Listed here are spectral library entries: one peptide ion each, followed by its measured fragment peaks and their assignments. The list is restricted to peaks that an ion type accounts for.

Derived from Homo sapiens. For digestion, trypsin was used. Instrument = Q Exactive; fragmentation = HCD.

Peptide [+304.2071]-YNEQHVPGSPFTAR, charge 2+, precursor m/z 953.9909
110.072[0.367] (imm. H)
136.076[0.200] (imm. Y)
175.119[0.365] (y(1))
305.214[0.235] (whole tag)
440.283[0.194] (a(1))
468.278[0.317] (b(1))
582.322[0.122] (b(2))
591.325[0.184] (y(5))
615.313[0.088] (b(8)^2+)
683.369[0.100] (a(3))
711.362[0.235] (b(3))
815.406[0.127] (y(8)-NH3)
832.430[1.000] (y(8))
839.418[0.361] (b(4))
931.499[0.194] (y(9))
948.485[0.212] (a(5))
976.479[0.377] (b(5))
1068.561[0.200] (y(10))
1075.540[0.109] (b(6))
1196.616[0.173] (y(11))
Confidence: 0.99